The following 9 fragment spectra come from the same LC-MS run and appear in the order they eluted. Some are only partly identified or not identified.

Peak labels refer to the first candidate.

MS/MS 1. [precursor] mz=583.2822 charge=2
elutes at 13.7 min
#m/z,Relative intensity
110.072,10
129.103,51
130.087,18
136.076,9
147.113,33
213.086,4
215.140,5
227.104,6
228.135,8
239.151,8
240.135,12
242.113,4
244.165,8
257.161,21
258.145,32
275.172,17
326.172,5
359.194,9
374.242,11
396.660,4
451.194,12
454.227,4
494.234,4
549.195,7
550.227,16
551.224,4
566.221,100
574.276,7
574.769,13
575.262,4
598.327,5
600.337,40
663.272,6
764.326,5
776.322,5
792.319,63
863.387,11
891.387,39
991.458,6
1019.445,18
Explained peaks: nothing assigned
Interpretation: none found

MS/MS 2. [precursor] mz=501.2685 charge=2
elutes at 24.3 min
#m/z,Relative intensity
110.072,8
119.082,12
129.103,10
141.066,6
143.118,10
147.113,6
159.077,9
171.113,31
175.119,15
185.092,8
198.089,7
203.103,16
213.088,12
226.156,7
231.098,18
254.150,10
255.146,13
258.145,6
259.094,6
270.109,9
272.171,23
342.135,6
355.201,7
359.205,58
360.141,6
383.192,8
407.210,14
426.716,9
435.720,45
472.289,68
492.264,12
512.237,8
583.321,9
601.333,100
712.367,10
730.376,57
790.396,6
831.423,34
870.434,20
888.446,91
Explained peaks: nothing assigned
Interpretation: not identified

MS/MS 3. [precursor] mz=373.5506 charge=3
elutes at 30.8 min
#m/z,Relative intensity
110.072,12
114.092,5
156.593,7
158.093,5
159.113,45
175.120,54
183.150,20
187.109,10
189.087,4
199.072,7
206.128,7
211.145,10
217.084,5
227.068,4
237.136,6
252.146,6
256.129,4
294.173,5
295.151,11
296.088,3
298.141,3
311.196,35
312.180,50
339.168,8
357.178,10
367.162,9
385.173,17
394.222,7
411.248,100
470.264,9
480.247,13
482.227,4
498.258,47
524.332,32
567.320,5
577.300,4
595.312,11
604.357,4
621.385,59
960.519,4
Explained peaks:
ion	m/z
y1+ +R	175.120
y2+ +H	312.180
y2++	156.593
y3+ +V	411.248
y3++	206.128
y4+ +I	524.332
y5+ +P	621.385
y5++	311.196
b2+ +SV	187.109
b3+ +S[Dehydrated]	256.129
b4+ +E	385.173
b5+ +L	498.258
b6+ +P	595.312
y1-NH3+	158.093
y2-NH3+	295.151
y3-NH3+	394.222
y5-NH3+	604.357
b4-H2O+	367.162
b5-H2O+	480.247
b6-H2O+	577.300
a2+	159.113
a4+	357.178
a5+	470.264
a6+	567.320
int. LP-CO	183.150
int. S[Dehydrated]E	199.072
int. LP	211.145
int. VH	237.136
int. VS[Dehydrated]E	298.141
H immonium	110.072
Interpretation: SVS[Dehydrated]ELPIVHR 50% / SVSE[Dehydrated]LPIVHR 35%
These differ only in where the modification sits.

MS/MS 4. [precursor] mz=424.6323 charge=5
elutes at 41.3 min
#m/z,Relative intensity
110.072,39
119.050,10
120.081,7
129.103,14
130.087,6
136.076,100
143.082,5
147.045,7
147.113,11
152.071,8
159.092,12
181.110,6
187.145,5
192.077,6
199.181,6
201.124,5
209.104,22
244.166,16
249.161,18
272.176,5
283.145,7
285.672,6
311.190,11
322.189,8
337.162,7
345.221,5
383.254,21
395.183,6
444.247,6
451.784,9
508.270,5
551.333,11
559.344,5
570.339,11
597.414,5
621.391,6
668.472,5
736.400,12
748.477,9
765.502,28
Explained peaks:
ion	m/z
y1+ +K	147.113
y2+ +P	244.166
y1-H2O+	129.103
y1-NH3+	130.087
a2+	249.161
int. AA	143.082
int. AH-CO	181.110
int. LS	201.124
int. AH	209.104
int. LAH	322.189
int. AQH	337.162
int. AHW	395.183
int. LAHW	508.270
H immonium	110.072
Y immonium	136.076
W immonium	159.092
Interpretation: YLAHWLSMAQHPAAK[Carbamidomethyl]LPK 15% / [Carbamidomethyl]-YLAHWLSMAQHPAAKLPK 5% / YLAH[Carbamidomethyl]WLSMAQHPAAKLPK 5% / YLAHWLSMAQH[Carbamidomethyl]PAAKLPK 5%
These differ only in where the modification sits.

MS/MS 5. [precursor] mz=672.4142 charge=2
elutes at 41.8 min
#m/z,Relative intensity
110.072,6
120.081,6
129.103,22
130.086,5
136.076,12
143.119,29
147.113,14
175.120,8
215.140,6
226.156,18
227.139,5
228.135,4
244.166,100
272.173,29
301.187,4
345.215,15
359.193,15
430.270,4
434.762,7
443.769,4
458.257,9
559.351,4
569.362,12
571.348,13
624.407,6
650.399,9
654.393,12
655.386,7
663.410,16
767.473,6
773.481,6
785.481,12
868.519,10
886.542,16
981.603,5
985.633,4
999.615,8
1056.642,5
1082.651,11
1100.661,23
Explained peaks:
ion	m/z
y1+ +K	147.113
y2+ +P	244.166
y3+ +T	345.215
y5+ +TL	559.351
y7+ +TI	773.481
y9+ +VL	985.633
b3+ +TKD[Methyl]	359.193
b5+ +VL	571.348
b7+ +TI	785.481
b8++ +T	443.769
b9+ +L	999.615
b10+ +T	1100.661
y1-H2O+	129.103
y1-NH3+	130.086
y2-H2O+	226.156
y2-NH3+	227.139
b7-H2O+	767.473
b8-H2O+	868.519
b8-H2O++	434.762
b9-H2O+	981.603
b10-H2O+	1082.651
prec-H2O++	663.410
int. LT	215.140
Interpretation: TKD[Methyl]VLTITLTPK 50% / TK[Methyl]DVLTITLTPK 40%
These differ only in where the modification sits.

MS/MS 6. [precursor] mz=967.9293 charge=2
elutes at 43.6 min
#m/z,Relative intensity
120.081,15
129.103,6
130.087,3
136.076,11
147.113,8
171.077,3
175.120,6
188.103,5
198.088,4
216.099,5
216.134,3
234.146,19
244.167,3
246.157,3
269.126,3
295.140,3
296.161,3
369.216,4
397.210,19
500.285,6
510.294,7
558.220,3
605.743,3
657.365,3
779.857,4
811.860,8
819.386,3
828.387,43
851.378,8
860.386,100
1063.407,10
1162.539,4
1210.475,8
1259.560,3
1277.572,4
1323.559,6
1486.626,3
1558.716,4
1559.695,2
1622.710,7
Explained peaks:
ion	m/z
y1+ +K	147.113
y2+ +S	234.146
y3+ +Y	397.210
y4+ +L	510.294
y5+ +F	657.365
y10+	1162.539
y11+ +D	1277.572
y14+ +PTM[Oxidation]	1622.710
y14++	811.860
y15++ +P	860.386
b2+ +NT	216.099
y1-H2O+	129.103
y1-NH3+	130.087
y2-H2O+	216.134
y11-H2O+	1259.560
y14-CH4SO+	1558.716
y14-CH4SO++	779.857
y15-CH4SO++	828.387
y15-H2O++	851.378
b2-H2O+	198.088
b3-H2O+	295.140
a2+	188.103
int. TPP	296.161
F immonium	120.081
Y immonium	136.076
Interpretation: NTPPTM[Oxidation]DTDGS[Dehydrated]YFLYSK 25% / NTPPTM[Oxidation]DTD[Dehydrated]GSYFLYSK 25% / NTPPTM[Oxidation]DT[Dehydrated]DGSYFLYSK 25% / NTPPTM[Oxidation]D[Dehydrated]TDGSYFLYSK 10%
These differ only in where the modification sits.

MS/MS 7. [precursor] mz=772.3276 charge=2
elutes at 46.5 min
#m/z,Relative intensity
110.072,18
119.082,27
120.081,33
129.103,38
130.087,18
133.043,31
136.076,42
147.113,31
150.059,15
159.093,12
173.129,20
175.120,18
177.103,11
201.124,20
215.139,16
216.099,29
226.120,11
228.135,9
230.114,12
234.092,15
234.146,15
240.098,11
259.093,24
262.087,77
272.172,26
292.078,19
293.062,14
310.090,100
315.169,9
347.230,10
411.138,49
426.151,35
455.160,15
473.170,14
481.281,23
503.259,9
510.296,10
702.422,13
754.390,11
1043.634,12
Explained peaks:
ion	m/z
y1+ +M	150.059
y2+ +C[Carbamidomethyl]	310.090
y3+ +T	411.138
b2+ +EE	259.093
y2-H2O+	292.078
b4-H2O+	473.170
int. SQV	315.169
C(cam) immonium	133.043
Interpretation: EEMTQSQVSITC[Carbamidomethyl]M 85%
Error: +2.7 ppm

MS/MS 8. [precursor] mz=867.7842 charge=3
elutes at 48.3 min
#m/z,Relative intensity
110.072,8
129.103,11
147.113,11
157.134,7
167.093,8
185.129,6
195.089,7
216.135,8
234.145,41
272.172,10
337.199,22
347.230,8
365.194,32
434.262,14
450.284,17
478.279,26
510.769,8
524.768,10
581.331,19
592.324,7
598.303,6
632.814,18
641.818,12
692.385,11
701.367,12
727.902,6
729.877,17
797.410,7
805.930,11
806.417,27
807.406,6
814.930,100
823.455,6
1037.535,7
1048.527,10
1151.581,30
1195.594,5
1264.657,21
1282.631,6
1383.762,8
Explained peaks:
ion	m/z
y1+ +K	147.113
y2+ +S	234.145
y3+ +I	347.230
y10+	1282.631
y10++	641.818
y1-H2O+	129.103
y2-H2O+	216.135
y10-H2O++	632.814
Interpretation: FSSWIGGSILASLGTFQQM[Carbamidomethyl]WISK 40%

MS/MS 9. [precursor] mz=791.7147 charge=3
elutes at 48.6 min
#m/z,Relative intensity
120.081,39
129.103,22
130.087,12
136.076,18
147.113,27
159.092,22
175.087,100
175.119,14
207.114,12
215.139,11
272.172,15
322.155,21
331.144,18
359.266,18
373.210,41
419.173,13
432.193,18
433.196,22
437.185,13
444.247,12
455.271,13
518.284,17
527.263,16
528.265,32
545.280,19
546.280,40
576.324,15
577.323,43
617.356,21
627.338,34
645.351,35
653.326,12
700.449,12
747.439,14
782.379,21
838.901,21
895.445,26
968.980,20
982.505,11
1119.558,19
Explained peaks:
ion	m/z
y1+ +K	147.113
y3+ +PE	373.210
y4+ +A	444.247
y9+	982.505
y10+ +H	1119.558
y15++	838.901
y16++ +I	895.445
y17++ +F	968.980
b3+ +FSW[Oxidation]	437.185
y1-H2O+	129.103
y1-NH3+	130.087
b3-H2O+	419.173
a2+	207.114
F immonium	120.081
W immonium	159.092
Interpretation: FSW[Oxidation]FIDDVEVHTAQTHAPEK 40%

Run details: Taxon: Homo sapiens. The proteins had been digested by trypsin. The instrument in this experiment was Q Exactive; ions were fragmented by HCD.